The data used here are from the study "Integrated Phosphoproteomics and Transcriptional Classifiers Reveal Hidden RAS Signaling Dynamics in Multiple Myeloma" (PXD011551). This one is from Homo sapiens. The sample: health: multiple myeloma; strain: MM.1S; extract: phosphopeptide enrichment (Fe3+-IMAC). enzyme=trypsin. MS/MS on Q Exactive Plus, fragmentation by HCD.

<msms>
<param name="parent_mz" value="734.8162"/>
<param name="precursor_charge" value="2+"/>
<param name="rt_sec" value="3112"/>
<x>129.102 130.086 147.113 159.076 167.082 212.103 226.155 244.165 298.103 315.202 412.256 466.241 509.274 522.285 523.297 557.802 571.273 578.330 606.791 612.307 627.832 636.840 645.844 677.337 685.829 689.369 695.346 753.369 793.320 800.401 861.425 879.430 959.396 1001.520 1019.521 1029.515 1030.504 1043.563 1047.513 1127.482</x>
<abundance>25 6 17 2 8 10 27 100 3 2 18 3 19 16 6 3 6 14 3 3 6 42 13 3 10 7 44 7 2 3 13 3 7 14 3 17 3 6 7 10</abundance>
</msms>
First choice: ASAPERT[Phospho]PS[Phospho]PAPK, very high, 98%
Calculated monoisotopic mass: 1467.6160 Da
Explained intensity: 60%
Bond coverage: 7 of 12
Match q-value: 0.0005
Neutral mass: 1467.618 Da
Explained peaks: y1-H2O 129.102 | y1-NH3 130.086 | y1 147.113 | b2 159.076 | b3-H2O 212.103 | y2-H2O 226.155 | y2 244.165 | y3 315.202 | y4 412.256 | y10-H3PO4++ 571.273 | y6-H3PO4 578.330 | y11-H3PO4++ 606.791 | b6 612.307 | p-H3PO4++ 685.829 | b7-H3PO4 695.346 | b7 793.320 | b9-H3PO4 959.396 | b11-H3PO4 1127.482